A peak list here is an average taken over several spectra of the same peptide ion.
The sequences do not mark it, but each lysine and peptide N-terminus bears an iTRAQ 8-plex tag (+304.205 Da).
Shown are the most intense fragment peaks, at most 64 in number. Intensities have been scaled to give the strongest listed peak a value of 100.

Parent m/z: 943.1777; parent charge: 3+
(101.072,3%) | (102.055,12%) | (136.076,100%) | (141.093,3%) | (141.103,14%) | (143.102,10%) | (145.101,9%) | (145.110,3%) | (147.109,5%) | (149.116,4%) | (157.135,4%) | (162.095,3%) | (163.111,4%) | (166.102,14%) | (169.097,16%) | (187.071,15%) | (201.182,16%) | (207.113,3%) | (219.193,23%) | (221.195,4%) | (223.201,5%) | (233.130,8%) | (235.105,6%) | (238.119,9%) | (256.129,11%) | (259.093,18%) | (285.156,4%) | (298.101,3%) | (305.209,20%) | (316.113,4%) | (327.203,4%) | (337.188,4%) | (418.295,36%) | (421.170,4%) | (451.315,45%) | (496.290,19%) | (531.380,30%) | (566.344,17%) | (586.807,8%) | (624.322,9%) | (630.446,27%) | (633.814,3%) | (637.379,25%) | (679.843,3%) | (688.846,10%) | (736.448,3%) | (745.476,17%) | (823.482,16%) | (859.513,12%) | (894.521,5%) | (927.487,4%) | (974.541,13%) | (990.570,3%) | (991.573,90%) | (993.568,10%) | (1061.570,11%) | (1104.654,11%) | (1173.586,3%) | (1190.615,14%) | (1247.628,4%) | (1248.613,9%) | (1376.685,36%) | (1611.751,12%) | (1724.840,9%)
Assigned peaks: y1 451.315, y2 566.344, y3 637.379, y4 736.448, y5 823.482, y6 894.521, y7 991.573, y7^2 496.290, y8 1104.654, y15^2 927.487, b1 418.295, b2 531.380, b3 630.446, b4 745.476, b5 859.513, b6 974.541, b7 1061.570, b8 1190.615, b9 1247.628, b10 1376.685, b8-NH3 1173.586, internal-PA-CO 141.103, internal-PA 169.097, internal-EG 187.071, internal-YA-CO 207.113, internal-YA 235.105, internal-PAS-H2O 238.119, internal-PAS 256.129, internal-EGE-H2O 298.101, internal-EGE 316.113, internal-GEYA 421.170, imm. E 102.055, imm. Y 136.076, intact tag 305.209
Candidate peptides: {"LLVDNN[Deamidated]SEGEYAIIPASVADK": 0.95}
Chemical formula: C111[13C]14H203N29[15N]2O42
Bond coverage: 18 of 20
From protein: Uncharacterized protein YaiL (yaiL, P51024)

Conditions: Sample species: Escherichia coli. The experiment used HCD for fragmentation.